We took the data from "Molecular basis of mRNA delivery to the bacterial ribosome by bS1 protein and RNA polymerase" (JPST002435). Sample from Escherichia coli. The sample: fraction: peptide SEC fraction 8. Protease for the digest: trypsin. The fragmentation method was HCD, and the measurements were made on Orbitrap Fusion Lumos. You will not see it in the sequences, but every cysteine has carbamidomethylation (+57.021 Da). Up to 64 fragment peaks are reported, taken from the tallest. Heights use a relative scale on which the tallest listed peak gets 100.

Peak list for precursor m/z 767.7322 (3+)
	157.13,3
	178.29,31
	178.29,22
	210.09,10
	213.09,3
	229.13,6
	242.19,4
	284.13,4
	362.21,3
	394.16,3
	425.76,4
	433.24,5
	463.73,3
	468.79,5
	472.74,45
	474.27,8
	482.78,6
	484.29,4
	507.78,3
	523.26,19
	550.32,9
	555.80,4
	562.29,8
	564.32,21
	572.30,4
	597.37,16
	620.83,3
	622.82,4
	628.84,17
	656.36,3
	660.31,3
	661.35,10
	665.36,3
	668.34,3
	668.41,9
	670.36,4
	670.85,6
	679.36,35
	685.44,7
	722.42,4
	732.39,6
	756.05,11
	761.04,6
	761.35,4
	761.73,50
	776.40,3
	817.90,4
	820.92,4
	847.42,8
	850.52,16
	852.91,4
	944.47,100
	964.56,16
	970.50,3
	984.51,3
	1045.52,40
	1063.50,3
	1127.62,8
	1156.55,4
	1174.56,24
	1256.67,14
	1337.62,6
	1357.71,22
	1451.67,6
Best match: no reliable match
Precursor neutral mass: 2300.175 Da